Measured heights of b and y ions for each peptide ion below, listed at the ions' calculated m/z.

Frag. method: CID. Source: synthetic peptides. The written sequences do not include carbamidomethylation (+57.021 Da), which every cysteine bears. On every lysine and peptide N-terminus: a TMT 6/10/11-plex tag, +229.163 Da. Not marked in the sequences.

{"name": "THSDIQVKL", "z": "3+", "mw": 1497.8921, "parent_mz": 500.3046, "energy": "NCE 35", "peaks": [[335.672,12,"b4++"],[358.747,1,"y4++"],[392.214,9,"b5++"],[415.289,1,"y5++"],[456.243,100,"b6++"],[468.277,2,"b2+"],[489.360,17,"y2+"],[505.777,3,"b7++"],[584.848,1,"y8++"],[588.428,12,"y3+"],[670.336,4,"b4+"],[716.487,5,"y4+"],[783.420,4,"b5+"]]}

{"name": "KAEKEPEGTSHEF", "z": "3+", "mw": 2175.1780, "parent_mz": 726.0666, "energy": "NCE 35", "peaks": [[394.258,4,"b3++"],[432.188,12,"y3+"],[519.220,8,"y4+"],[572.886,21,"b4++"],[587.428,12,"b1+"],[620.267,12,"y5+"],[637.408,100,"b5++"],[658.465,12,"b2+"],[677.289,100,"y6+"],[685.934,21,"b6++"],[695.346,63,"y10++"],[750.455,54,"b7++"],[778.966,21,"b8++"],[787.508,12,"b3+"],[806.332,4,"y7+"],[829.490,38,"b9++"],[873.006,46,"b10++"],[903.384,25,"y8+"],[941.536,38,"b11++"]]}

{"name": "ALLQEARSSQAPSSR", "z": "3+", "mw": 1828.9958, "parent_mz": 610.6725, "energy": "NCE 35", "peaks": [[301.207,4,"b1+"],[414.291,6,"b2+"],[446.236,8,"y4+"],[488.252,1,"y9++"],[506.311,8,"b7++"],[517.273,5,"y5+"],[523.771,100,"y10++"],[527.375,7,"b3+"],[549.827,1,"b8++"],[588.292,6,"y11++"],[593.343,4,"b9++"],[645.331,3,"y6+"],[652.321,2,"y12++"],[655.434,6,"b4+"],[657.372,14,"b10++"],[692.891,23,"b11++"],[708.863,7,"y13++"],[732.363,5,"y7+"],[741.417,2,"b12++"],[765.405,7,"y14++"],[784.477,38,"b5+"],[819.396,9,"y8+"],[828.449,12,"b14++"],[855.514,3,"b6+"]]}

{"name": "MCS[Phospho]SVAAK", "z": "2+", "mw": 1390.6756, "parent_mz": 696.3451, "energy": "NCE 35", "peaks": [[309.213,1,"y4++"],[352.729,5,"y5++"],[361.211,15,"b1+"],[376.276,100,"y1+"],[436.228,6,"y6++"],[447.313,34,"y2+"],[516.243,7,"y7++"],[518.350,78,"y3+"],[521.241,20,"b2+"],[617.418,83,"y4+"],[688.240,63,"b3+"],[704.450,50,"y5+"],[775.272,8,"b4+"],[871.449,13,"y6+"],[874.340,13,"b5+"],[945.377,18,"b6+"],[1016.414,51,"b7+"],[1031.479,9,"y7+"]]}

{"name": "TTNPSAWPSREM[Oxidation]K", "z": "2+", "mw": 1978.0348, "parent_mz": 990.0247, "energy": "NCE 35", "peaks": [[331.218,10,"b1+"],[376.276,31,"y1+"],[432.266,21,"b2+"],[523.311,10,"y2+"],[546.308,86,"b3+"],[625.332,3,"y8++"],[643.361,10,"b4+"],[664.351,3,"b10++"],[668.848,7,"y9++"],[717.374,7,"y10++"],[728.873,10,"b11++"],[730.393,28,"b5+"],[774.396,24,"y11++"],[801.430,100,"b6+"],[802.390,59,"b12++"],[808.455,10,"y4+"],[824.919,24,"y12++"],[895.487,7,"y5+"],[1178.619,34,"y7+"],[1249.656,10,"y8+"],[1327.696,10,"b10+"],[1336.688,7,"y9+"],[1433.741,38,"y10+"],[1456.738,31,"b11+"],[1547.784,17,"y11+"],[1603.774,10,"b12+"]]}